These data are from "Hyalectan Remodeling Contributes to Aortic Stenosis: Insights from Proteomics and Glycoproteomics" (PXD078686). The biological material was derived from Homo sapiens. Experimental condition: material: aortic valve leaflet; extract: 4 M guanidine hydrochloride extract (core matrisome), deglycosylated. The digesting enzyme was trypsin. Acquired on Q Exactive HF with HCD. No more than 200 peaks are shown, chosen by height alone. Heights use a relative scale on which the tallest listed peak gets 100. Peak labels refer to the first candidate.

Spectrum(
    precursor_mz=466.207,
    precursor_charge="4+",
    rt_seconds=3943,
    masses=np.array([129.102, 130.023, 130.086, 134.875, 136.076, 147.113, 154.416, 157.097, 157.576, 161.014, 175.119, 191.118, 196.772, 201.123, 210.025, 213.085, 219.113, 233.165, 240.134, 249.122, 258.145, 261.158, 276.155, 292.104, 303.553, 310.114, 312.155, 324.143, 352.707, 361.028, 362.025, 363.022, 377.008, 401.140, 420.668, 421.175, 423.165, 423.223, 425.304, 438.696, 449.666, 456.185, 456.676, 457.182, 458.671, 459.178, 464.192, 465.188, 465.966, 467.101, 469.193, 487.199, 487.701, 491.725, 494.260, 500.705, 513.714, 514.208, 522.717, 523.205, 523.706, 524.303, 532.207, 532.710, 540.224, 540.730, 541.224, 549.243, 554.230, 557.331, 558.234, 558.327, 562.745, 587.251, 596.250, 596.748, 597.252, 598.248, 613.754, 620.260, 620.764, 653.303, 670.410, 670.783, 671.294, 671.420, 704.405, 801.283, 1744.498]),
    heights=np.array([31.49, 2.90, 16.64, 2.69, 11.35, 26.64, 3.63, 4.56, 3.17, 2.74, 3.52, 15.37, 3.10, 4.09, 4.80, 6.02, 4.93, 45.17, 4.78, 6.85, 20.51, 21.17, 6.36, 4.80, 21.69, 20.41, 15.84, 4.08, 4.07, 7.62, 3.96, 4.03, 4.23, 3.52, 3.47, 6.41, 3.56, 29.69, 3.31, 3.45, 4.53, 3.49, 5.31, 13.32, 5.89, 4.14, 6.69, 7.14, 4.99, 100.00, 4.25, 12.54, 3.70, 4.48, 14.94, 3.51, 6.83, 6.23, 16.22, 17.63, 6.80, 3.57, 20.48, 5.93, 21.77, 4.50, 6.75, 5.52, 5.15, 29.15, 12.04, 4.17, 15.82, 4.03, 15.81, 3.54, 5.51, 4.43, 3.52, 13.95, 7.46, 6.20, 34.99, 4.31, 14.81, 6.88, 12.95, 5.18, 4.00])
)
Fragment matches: no ion series assigned
Candidate: none found